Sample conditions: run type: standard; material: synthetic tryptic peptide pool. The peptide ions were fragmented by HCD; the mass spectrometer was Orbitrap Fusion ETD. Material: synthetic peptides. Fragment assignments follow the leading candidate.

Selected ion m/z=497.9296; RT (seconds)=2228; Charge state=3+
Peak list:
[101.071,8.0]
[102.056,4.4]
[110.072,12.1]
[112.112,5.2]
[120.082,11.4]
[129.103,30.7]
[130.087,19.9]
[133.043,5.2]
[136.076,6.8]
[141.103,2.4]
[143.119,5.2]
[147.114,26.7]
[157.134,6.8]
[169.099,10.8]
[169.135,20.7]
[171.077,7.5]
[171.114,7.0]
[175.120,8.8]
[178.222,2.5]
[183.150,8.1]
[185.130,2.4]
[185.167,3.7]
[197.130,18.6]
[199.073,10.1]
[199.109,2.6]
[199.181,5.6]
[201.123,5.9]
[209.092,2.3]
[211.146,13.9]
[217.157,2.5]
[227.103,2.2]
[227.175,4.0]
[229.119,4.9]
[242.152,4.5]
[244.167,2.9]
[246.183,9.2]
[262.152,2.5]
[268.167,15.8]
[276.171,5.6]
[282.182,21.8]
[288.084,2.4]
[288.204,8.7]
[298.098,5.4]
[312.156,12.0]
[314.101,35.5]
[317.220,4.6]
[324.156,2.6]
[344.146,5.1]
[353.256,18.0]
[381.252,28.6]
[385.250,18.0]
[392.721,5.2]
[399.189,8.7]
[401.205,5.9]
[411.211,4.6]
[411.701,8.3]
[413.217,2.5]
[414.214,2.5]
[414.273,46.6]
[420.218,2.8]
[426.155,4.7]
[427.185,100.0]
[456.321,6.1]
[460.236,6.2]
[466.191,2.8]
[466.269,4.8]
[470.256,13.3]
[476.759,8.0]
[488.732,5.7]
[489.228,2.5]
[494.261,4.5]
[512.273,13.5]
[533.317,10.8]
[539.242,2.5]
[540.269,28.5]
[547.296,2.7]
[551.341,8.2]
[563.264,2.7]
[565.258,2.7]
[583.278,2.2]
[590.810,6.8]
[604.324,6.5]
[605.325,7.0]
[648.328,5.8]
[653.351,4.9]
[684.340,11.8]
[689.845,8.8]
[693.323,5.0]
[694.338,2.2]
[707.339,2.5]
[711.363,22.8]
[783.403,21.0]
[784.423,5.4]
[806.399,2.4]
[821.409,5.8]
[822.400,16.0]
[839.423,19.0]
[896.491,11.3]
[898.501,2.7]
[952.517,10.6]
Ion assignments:
101.071 immonium Q
110.072 immonium H
112.112 a1
129.103 y1-H2O
130.087 y1-NH3
133.043 immonium C(cam)
141.103 internal PA-CO
143.119 internal AV-CO
147.114 y1
169.099 internal PA
169.135 a2
171.114 internal AV
197.130 b2
199.181 internal LL-CO
201.123 internal DL-CO
227.175 internal LL
229.119 internal DL
242.152 internal LQ
246.183 y2
268.167 internal PAV
276.171 y5²⁺
288.084 internal GDD
298.098 internal C(cam)H
312.156 b3
317.220 y3
344.146 internal DDL
399.189 a4
411.701 y7-NH3²⁺
414.273 y4
420.218 y7²⁺
426.155 internal QC(cam)H
427.185 b4
466.191 internal C(cam)HPA
470.256 internal DLLQ
476.759 y8²⁺
512.273 a5
539.242 internal LQC(cam)H
540.269 b5
590.810 y10²⁺
648.328 y11²⁺
653.351 b6
694.338 y6-NH3
711.363 y6
822.400 y7-NH3
839.423 y7
952.517 y8
Candidate: (+26)-LGDDLLQC(cam)HPAVK - 85%
PTMs: an acetaldehyde adduct on the N-terminus and carbamidomethylation on C8
Precursor error: +7.9 ppm
Intensity explained: 59%
Cleavages seen: 11 of 12
Order taken from the database: L1-G2